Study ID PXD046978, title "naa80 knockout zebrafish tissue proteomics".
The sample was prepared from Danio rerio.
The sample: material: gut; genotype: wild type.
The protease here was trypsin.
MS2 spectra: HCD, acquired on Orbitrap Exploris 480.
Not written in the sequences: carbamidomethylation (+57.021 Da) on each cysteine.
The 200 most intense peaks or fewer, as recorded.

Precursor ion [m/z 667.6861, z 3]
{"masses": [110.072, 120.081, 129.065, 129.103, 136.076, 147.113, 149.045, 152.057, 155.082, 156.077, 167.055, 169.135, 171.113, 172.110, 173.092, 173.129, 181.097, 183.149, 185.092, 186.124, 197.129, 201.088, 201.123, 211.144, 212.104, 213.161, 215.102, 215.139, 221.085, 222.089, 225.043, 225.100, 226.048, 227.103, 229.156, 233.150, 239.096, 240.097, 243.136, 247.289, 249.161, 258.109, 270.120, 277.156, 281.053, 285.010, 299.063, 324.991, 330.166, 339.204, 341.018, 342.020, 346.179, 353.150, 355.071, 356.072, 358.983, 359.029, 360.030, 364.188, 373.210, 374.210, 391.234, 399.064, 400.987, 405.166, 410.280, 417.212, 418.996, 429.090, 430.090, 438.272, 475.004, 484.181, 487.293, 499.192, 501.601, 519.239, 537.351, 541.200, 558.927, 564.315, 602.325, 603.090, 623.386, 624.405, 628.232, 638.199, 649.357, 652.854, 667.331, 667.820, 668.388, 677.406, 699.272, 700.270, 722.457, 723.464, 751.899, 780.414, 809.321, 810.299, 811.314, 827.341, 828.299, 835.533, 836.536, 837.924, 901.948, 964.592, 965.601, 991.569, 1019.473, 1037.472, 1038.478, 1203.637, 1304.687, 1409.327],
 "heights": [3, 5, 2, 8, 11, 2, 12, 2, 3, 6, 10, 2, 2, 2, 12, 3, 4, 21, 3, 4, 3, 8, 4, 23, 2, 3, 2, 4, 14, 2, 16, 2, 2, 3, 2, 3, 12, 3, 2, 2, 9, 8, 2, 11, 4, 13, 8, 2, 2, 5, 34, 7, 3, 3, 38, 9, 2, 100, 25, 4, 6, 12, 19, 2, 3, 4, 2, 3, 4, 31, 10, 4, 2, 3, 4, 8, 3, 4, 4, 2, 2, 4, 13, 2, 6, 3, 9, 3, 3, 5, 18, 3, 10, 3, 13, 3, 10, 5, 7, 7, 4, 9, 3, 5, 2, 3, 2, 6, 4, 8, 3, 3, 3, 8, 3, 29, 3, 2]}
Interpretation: GKPVAGIVIEPIQAEGGDNH - 90%
Formula: C87H141N25O29 | Intensity explained: 14% | Bonds covered: 11 of 19 | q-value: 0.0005 | From protein: 4-aminobutyrate aminotransferase, mitochondrial isoform X1 (abat, A0AC58IH31) | Location: 284-303 | Organism: Danio rerio | Neutral mass: 2000.036 Da | Specificity: one end was not made by the enzyme | Residues the ladder does not order: G1-K2, P3-I7, P11-I12, G16-D18
Fragment annotation: 110.07 -> immonium H, 156.08 -> y1, 186.12 -> b2, 270.12 -> y2, 405.17 -> y8-H2O(2+), 499.19 -> y5, 519.24 -> y10(2+), 623.39 -> b7, 628.23 -> y6, 699.27 -> y7, 700.27 -> y7 iso1, 722.46 -> b8, 723.46 -> b8 iso1, 809.32 -> y8-H2O, 810.30 -> y8-NH3, 827.34 -> y8, 835.53 -> b9, 836.54 -> b9 iso1, 964.59 -> b10, 965.60 -> b10 iso1, 1019.47 -> y10-H2O, 1037.47 -> y10, 1038.48 -> y10 iso1